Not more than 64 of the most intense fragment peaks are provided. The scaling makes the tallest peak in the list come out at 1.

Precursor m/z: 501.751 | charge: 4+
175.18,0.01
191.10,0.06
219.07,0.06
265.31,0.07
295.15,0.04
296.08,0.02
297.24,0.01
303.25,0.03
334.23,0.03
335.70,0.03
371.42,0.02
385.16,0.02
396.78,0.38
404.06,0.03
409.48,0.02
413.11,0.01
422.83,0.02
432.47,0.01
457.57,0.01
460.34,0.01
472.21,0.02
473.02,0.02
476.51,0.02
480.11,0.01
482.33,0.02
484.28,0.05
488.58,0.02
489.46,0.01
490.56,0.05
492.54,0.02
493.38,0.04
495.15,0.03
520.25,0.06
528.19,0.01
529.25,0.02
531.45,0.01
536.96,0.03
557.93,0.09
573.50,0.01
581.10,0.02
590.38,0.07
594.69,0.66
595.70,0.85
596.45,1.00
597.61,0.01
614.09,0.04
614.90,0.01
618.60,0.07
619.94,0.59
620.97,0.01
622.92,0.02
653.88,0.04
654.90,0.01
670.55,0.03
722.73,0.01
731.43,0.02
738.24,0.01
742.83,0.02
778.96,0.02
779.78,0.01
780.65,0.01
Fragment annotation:
y_2+ +KR	303.25
y_4++ +PE	265.31
y_7++ +LSD	422.83
y_8++ +V	472.21
y_9++ +E	536.96
y_10++ +Y	618.60
y_11++ +A	653.88
y_14+++ +INH	557.93
y_15+++ +D	596.45
y_16+++ +A	619.94
b_2+ +FA	219.07
b_3+ +D	334.23
a_2+	191.10
Assignment: FADINHAYEVLSDPEKR
Conf.: 99%
Modified residues: none; Chemical formula: C89H134N24O29; Explained intensity: 43%; Protein match: Uncharacterized protein (CHLRE_07g320150v5, A8I6Y0); Protein positions: 75-91; Species: Chlamydomonas reinhardtii; Observed mass: 2002.975 Da

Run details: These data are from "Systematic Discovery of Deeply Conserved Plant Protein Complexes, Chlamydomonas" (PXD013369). The biological source of the sample is Chlamydomonas reinhardtii. Recorded for this sample: run type: fraction series; strain: UTEX 2337 (cell wall-less); material: whole cells; extract: nuclear extract (CelLytic PN kit); method: size exclusion fractionation (BioSep-SEC-s4000), Orbitrap Fusion; fraction: 27. Enzymatic digestion was performed using trypsin. Expect fragment mass errors of up to 0.5 m/z.